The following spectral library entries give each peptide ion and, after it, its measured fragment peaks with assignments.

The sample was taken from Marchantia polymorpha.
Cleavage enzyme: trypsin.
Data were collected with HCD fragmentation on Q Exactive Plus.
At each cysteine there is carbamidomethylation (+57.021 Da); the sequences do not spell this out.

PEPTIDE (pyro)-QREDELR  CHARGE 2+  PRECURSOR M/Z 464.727
(361.026, 100)
(120.081, 88)
(129.102, 68)
(288.202, 65) [y2]
(175.119, 64) [y1]
(431.087, 59)
(110.071, 49)
(641.250, 42) [b5]
(715.469, 40)
(186.123, 40)
(147.113, 36)
(136.076, 31)
(512.210, 28) [b4]
(260.197, 23)
(669.392, 22)
(417.246, 22) [y3]
(780.396, 21)
(433.692, 20)
(332.647, 20)
(359.027, 20)
(209.106, 19)
(130.086, 19)
(433.189, 19)
(102.055, 17) [immonium E]
(600.293, 16)
(661.316, 16) [y5]
(112.087, 16) [immonium R-NH3]
(532.273, 15) [y4]
(356.674, 15)
(664.291, 15)
(177.102, 14)
(420.271, 13)
(158.092, 13) [y1-NH3]
(613.257, 13) [a5]
(173.128, 13)
(192.101, 13)
(127.086, 12)
(237.123, 12)
(754.339, 12) [b6]
(447.220, 12)
(396.670, 11)
(169.134, 11)
(393.226, 11)
(456.282, 11)
(355.701, 11)
(214.119, 11)
(727.381, 10)
(534.270, 10)
(723.377, 10)
(355.208, 10)
(268.141, 10) [b2]
(205.097, 10)
(159.076, 9)
(115.087, 9)
(232.141, 9)
(405.184, 9)
(644.432, 8)
(333.681, 8)
(456.218, 8) [p-NH3^2]
(143.118, 8)
(347.161, 8)
(169.097, 7)
(167.056, 7)
(223.063, 7)
(666.357, 7)
(364.195, 7)
(454.281, 7)
(155.081, 7)
(251.114, 7) [b2-NH3]
(428.767, 6)
(265.118, 6)
(772.350, 6)
(362.188, 6)
(218.149, 6)
(643.304, 6) [y5-H2O]
(530.332, 6)
(157.134, 6)
(406.757, 6)
(447.119, 6)
(567.238, 6)
(726.334, 6)
(400.749, 6)
(226.119, 6)
(358.243, 6)
(197.126, 6)
(267.113, 6)
(292.136, 5)
(403.678, 5)
(573.338, 5)
(175.087, 5)
(116.071, 5)
(414.190, 5)
(271.174, 5) [y2-NH3]
(251.150, 5)
(234.145, 5)
(212.103, 5)
(569.292, 5)
(201.123, 5)
(400.246, 5)
(127.049, 5)
Conf.: secure, 99%